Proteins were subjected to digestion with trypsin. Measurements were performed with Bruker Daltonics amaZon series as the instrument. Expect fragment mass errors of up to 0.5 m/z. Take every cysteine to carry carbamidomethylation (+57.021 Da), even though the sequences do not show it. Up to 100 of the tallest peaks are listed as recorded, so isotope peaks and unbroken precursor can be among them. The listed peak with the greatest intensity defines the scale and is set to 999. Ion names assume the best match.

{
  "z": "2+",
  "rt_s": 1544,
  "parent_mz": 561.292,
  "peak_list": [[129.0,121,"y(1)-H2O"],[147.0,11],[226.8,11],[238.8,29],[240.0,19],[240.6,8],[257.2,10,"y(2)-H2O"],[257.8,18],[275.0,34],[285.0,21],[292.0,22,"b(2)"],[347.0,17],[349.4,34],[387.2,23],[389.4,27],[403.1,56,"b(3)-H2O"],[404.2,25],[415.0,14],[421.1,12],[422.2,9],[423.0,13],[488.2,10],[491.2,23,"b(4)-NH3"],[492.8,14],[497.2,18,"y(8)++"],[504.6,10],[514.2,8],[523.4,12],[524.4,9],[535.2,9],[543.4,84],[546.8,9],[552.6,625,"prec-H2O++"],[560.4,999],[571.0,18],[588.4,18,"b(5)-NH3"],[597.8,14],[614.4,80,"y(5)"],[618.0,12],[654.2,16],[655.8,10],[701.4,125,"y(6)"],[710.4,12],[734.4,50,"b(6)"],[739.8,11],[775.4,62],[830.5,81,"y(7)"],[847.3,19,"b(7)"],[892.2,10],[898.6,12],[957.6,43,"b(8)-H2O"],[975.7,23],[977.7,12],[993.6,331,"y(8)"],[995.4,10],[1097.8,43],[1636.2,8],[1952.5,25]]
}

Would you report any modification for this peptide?
No modifications to list.

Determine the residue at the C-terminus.
Lysine, i.e. K.

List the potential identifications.
KYESPEIQK (prob. 0.99)

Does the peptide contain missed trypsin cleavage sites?
The missed-cleavage count is 1, with no cut after K1.

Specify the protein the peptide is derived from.
Chaperone protein DnaK (dnaK, A0A975BRW0), residues 62 to 70.